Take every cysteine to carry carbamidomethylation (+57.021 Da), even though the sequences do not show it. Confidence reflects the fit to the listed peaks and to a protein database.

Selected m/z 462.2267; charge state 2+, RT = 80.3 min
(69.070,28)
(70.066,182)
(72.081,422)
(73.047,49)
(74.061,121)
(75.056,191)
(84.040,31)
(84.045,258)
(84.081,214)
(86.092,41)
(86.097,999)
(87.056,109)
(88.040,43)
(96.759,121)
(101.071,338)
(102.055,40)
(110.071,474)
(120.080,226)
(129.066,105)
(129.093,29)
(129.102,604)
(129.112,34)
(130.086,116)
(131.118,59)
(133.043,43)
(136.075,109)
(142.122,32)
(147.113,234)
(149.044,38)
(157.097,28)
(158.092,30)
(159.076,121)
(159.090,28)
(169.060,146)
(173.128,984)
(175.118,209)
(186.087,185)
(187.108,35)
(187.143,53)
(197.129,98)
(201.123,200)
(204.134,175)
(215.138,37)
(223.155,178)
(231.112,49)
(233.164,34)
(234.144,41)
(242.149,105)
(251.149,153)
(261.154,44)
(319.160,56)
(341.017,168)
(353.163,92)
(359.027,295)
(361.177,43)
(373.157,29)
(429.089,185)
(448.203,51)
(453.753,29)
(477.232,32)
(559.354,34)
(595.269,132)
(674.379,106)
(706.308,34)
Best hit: SLQFEDGK
Chance of being right: 99%
Modified residues: none
Formula: C40H62N10O15
Calculated mass: 922.4396 Da
Intensity explained: 51%
Measured neutral mass: 922.439 Da
Order taken from the database: S1-L2
Ion assignments: {"y1": 147.11, "y2": 204.13, "y3": 319.16, "y4": 448.20, "y5": 595.27, "b2": 201.12, "y1-H2O": 129.10, "y1-NH3": 130.09, "y2-NH3": 187.11, "y6-NH3": 706.31, "y6-H2O 2+": 353.16, "a2": 173.13, "imm(E-H2O)": 84.05, "imm(K-NH3)": 84.08, "imm(L/I)": 86.10, "imm(D)": 88.04, "imm(Q)": 101.07, "imm(E)": 102.06, "imm(F)": 120.08}

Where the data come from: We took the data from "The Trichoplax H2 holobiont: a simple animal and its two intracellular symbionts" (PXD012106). The analysed material came from Trichoplax sp. H2. Sample conditions: material: whole animals. Proteolysis: trypsin. The peptide ions were fragmented by HCD; the mass spectrometer was Q Exactive.